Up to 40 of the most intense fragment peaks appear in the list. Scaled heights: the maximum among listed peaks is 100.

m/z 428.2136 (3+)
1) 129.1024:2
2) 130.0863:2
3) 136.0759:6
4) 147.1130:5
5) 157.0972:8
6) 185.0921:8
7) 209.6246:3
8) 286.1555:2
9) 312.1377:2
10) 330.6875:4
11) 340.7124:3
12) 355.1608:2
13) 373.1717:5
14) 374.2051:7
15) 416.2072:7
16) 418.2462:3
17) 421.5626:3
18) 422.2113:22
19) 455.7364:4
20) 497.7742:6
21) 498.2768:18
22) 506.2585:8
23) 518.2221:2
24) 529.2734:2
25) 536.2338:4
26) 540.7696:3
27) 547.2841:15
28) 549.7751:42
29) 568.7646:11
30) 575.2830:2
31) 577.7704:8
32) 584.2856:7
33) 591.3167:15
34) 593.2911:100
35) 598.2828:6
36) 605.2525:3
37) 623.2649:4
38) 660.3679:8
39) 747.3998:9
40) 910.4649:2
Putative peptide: PSSTYSLERDK (confidence 99%)
Theoretical neutral mass: 1281.6201 Da; Error: -0.9 ppm; Matched intensity: 80%; Backbone bonds with an ion: 9 of 10; Precursor neutral mass: 1281.619 Da; Order not shown by the fragments: R9-D10
Peak annotations:
ion	m/z
y10^2	593.2911
y9^2	549.7751
p-H2O^3	422.2113
y4	547.2841
b10^2	568.7646
y6	747.3998
y5	660.3679
b2	185.0921
y8^2	506.2585
a2	157.0972
y6^2	374.2051
y10-H2O^2	584.2856
imm. Y	136.0759
b4	373.1717
y1	147.1130
y7^2	455.7364
b6	623.2649
b5	536.2338
y5^2	330.6875
b6-H2O	605.2525
y9-H2O^2	540.7696
y3^2	209.6246
y1-NH3	130.0863
y7	910.4649
b4-H2O	355.1608
b5-H2O	518.2221
y4-H2O	529.2734
y1-H2O	129.1024

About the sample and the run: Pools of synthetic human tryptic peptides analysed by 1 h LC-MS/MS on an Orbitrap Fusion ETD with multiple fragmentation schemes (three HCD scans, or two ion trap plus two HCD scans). MS/MS fragmentation: HCD. Origin: chemical peptide synthesis.